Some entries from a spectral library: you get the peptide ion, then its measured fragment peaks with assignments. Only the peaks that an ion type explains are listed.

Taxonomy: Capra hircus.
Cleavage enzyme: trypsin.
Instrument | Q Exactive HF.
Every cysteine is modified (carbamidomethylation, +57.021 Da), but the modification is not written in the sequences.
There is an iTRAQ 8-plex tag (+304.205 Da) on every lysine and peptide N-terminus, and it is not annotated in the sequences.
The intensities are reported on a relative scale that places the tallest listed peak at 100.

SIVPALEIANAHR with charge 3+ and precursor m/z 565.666
(102.055;18) (immonium E)
(110.072;24) (immonium H)
(112.087;9) (immonium R-NH3)
(141.103;39) (internal-PA-CO)
(158.093;10) (y1-NH3)
(169.097;53) (internal-PA)
(175.119;64) (y1)
(215.140;13) (internal-LE-CO)
(243.135;11) (internal-LE)
(282.182;13) (internal-PAL)
(295.153;14) (y2-NH3)
(305.211;10) (cleaved tag)
(312.179;14) (y2)
(366.191;9) (y3-NH3)
(383.218;15) (y3)
(392.242;81) (b1)
(411.225;15) (internal-PALE)
(477.332;29) (a2)
(480.237;6) (y4-NH3)
(487.316;27) (b2-H2O)
(497.258;28) (y4)
(505.326;98) (b2)
(551.272;7) (y5-NH3)
(568.296;61) (y5)
(576.402;16) (a3)
(604.395;100) (b3)
(681.380;58) (y6)
(744.490;7) (a5)
(772.488;28) (b5)
(792.411;9) (y7-H2O)
(793.391;7) (y7-NH3)
(810.421;50) (y7)
(885.571;7) (b6)
(906.477;7) (y8-NH3)
(923.508;26) (y8)
(994.539;20) (y9)
(1091.597;38) (y10)
Certainty: 0.99

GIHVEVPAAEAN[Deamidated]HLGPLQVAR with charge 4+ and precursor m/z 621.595
(102.055;4) (immonium E)
(110.071;100) (immonium H)
(141.103;11) (internal-PA-CO)
(143.081;3) (internal-AA)
(169.097;14) (internal-PA)
(175.119;8) (y1)
(201.087;5) (internal-AE)
(201.123;5) (internal-VE-CO)
(223.156;3) (internal-IH-CO)
(225.098;6) (internal-N[Deamidated]H-CO)
(229.118;7) (internal-VE)
(240.134;12) (internal-PAA)
(246.156;3) (y2)
(251.151;3) (internal-IH)
(253.093;2) (internal-N[Deamidated]H)
(268.166;3) (internal-VPA)
(272.124;4) (internal-AAE)
(306.690;69) (b3++)
(324.130;4) (internal-AN[Deamidated]H)
(339.203;4) (internal-PLQ)
(345.224;2) (y3)
(348.166;2) (internal-HVE-H2O)
(356.224;17) (b4++)
(362.230;23) (b1)
(366.177;2) (internal-HVE)
(369.178;9) (internal-PAAE)
(396.223;2) (internal-GPLQ)
(420.746;42) (b5++)
(440.213;3) (internal-PAAEA)
(447.320;14) (a2)
(470.280;15) (b6++)
(473.284;3) (y4)
(475.314;52) (b2)
(495.796;4) (y9++)
(554.323;4) (b8++)
(555.238;4) (internal-PAAEAN[Deamidated])
(584.377;5) (a3)
(612.372;18) (b3)
(683.421;15) (y6)
(711.442;4) (b4)
(723.418;3) (y7-NH3)
(740.441;50) (y7)
(772.911;2) (y15++)
(840.483;11) (b5)
(853.525;31) (y8)
(939.554;7) (b6)
(990.583;18) (y9)
(1105.608;8) (y10)
(1176.652;5) (y11)
(1305.694;2) (y12)
Certainty: 0.99